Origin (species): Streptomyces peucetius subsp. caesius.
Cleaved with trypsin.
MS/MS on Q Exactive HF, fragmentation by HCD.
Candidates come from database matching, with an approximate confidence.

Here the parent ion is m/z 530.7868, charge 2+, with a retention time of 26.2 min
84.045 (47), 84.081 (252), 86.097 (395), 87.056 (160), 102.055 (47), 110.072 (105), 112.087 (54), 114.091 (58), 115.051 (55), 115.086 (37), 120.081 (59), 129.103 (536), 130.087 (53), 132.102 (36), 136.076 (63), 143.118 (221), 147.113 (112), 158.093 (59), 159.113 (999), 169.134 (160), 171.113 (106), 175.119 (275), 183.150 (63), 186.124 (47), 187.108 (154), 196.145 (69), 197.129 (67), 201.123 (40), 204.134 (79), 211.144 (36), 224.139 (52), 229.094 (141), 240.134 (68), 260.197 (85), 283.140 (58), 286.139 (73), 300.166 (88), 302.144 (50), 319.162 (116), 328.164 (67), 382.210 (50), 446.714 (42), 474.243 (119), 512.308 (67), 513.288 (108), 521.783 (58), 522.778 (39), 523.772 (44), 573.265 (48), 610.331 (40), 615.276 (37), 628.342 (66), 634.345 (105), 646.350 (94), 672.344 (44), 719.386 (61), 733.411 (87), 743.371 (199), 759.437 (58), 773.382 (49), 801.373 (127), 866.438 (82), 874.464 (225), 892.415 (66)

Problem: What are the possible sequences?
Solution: GGNVVTTLN[+0.9840]GK (prob. 0.99)

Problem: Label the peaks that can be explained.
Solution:
m/z 84.08: imm K-NH3
m/z 86.10: imm L/I
m/z 87.06: a2
m/z 115.05: b2
m/z 129.10: y1-H2O
m/z 130.09: y1-NH3
m/z 147.11: y1
m/z 186.12: y2-H2O
m/z 187.11: y2-NH3
m/z 204.13: y2
m/z 229.09: b3
m/z 286.14: int. LN[+0.9840]G
m/z 300.17: a4
m/z 319.16: y3
m/z 328.16: b4
m/z 521.78: precursor-H2O++
m/z 634.35: y6
m/z 733.41: y7

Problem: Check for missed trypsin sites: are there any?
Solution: No missed cleavages.

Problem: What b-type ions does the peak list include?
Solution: b2, b3 and b4.